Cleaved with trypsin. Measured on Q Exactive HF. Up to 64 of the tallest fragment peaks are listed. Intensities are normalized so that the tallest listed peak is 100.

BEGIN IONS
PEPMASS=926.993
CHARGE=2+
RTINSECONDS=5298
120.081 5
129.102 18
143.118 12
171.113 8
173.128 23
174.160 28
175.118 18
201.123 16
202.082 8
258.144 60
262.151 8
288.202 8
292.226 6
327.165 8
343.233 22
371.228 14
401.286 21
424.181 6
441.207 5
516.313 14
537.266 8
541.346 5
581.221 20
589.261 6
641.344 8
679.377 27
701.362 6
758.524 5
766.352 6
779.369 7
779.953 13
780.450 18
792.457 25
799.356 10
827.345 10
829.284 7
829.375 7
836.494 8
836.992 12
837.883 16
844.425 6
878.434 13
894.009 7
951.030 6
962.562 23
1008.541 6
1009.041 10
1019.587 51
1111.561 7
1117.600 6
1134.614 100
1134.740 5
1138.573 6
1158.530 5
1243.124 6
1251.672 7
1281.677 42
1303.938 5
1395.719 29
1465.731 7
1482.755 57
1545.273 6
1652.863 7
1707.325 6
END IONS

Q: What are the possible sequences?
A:
1. SIGISNFN(deam)GGLIYDLIR - confident, 99%

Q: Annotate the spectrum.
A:
| m/z | ion |
|---|---|
| 120.081 | F immonium |
| 143.118 | internal IG-28 |
| 171.113 | internal IG |
| 173.128 | a2 |
| 175.118 | y1 |
| 201.123 | b2 |
| 202.082 | internal SN |
| 258.144 | b3 |
| 288.202 | y2 |
| 343.233 | a4 |
| 371.228 | b4 |
| 401.286 | y3 |
| 516.313 | y4 |
| 641.344 | y11(2+) |
| 679.377 | y5 |
| 701.362 | b7-18 |
| 792.457 | y6 |
| 962.562 | y8 |
| 1019.587 | y9 |
| 1134.614 | y10 |
| 1281.677 | y11 |
| 1395.719 | y12 |
| 1465.731 | y13-17 |
| 1482.755 | y13 |
| 1652.863 | y15 |

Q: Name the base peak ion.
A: m/z 1134.614 is identified as y10, representing the last 10 residues (NGGLIYDLIR), charge 1+.